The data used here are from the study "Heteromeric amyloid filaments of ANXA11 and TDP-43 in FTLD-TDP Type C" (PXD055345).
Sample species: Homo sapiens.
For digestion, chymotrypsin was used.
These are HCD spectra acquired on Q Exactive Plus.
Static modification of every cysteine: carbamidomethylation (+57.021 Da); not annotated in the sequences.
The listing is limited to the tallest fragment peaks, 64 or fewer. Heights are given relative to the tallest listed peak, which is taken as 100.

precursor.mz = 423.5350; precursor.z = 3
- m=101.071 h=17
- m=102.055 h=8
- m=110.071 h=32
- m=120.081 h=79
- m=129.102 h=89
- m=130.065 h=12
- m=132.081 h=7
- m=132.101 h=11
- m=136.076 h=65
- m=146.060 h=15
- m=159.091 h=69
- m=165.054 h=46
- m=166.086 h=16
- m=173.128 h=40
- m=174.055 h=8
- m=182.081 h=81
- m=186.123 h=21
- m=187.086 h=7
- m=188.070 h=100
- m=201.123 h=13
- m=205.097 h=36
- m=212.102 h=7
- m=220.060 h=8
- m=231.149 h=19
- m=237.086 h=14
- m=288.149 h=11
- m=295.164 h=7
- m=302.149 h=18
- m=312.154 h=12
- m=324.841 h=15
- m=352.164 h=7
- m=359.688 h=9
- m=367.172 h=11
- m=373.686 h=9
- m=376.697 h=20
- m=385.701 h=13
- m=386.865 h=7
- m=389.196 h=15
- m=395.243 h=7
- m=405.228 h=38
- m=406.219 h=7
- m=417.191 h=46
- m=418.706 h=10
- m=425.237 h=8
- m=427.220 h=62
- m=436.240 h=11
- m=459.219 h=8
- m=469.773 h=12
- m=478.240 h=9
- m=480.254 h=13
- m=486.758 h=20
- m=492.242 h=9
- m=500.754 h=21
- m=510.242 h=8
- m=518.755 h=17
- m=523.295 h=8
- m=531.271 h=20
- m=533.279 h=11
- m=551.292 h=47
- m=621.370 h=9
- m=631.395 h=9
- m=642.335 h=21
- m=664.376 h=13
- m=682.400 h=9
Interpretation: RMEPKQM(ox)FW
Conf.: 95%
Modified residues: oxidation on M7
Formula: C57H85N15O14S2
Calculated mass: 1267.5842 Da
Error: -0.8 ppm
Matched intensity: 25%
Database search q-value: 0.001
Taxon: Homo sapiens
Residues whose order the peaks leave open: R1-M2, P4-K5
Marked peaks:
101.071 immonium Q
102.055 immonium E
120.081 immonium F
159.091 immonium W
187.086 y_1-18
205.097 y_1
288.149 b_2
352.164 y_2
376.697 b_6-18(2+)
385.701 b_6(2+)
389.196 a_3
417.191 b_3
459.219 b_7(2+)
642.335 b_5